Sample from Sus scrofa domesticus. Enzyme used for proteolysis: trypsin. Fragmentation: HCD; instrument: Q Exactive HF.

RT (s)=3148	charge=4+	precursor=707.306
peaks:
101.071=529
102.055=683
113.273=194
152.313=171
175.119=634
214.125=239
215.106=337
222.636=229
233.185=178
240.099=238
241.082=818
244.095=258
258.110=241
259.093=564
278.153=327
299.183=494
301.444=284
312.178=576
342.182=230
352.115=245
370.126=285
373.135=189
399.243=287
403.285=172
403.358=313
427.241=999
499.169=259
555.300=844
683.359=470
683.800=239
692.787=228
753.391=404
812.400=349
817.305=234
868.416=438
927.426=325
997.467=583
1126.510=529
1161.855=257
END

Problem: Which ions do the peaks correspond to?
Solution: 101.071: immonium Q | 102.055: immonium E | 175.119: y1+ | 214.125: b4++ | 240.099: int. QE-H2O | 241.082: int. EE-H2O | 258.110: int. QE | 259.093: int. EE | 278.153: b5++ | 299.183: b3+ | 312.178: y2+ | 342.182: b6++ | 373.135: int. QED | 399.243: a4+ | 427.241: b4+ | 555.300: b5+ | 683.359: b6+ | 683.800: y11-H2O++ | 753.391: y6+ | 812.400: b7+ | 927.426: b8+ | 997.467: y8+ | 1126.510: y9+

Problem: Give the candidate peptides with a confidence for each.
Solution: RAAQQQEDQEEEEEEEDEQALHR (confidence 99%)

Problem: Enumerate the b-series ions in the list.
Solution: b3, b4, b5, b6, b7 and b8.

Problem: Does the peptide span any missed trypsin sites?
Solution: No cut occurred after R1, so the count is 1.

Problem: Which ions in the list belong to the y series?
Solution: y1, y2, y6, y8 and y9.